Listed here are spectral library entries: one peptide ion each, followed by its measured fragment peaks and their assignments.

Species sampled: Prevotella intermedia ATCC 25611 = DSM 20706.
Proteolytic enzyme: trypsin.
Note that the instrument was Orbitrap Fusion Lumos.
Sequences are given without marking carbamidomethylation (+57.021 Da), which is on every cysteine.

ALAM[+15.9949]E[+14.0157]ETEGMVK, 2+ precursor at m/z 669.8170
120.080 14
129.102 28 y1-H2O+
130.086 14 y1-NH3+
136.075 12
138.054 29
141.277 15
147.112 54 y1+
157.133 100 a2+
159.080 12
178.244 22
185.128 76 b2+
202.053 36
204.134 23
219.079 24 int(AM[+15.9949])
231.061 25
256.166 50 b3+
311.208 14
348.064 15
392.971 15
443.190 36
450.005 15
499.324 25
545.762 20
546.257 15 b5+
556.273 27
569.324 16
572.478 15
641.060 17
660.847 20
664.335 29 y6+
793.375 38 y7+
888.424 17
936.434 80 y8+
1019.471 20 y9-CH4SO+
1033.561 17
1083.474 24 y9+
1090.508 61 y10-CH4SO+
1125.547 17
1152.568 17
1154.508 31 y10+
ID confidence: very likely, 90%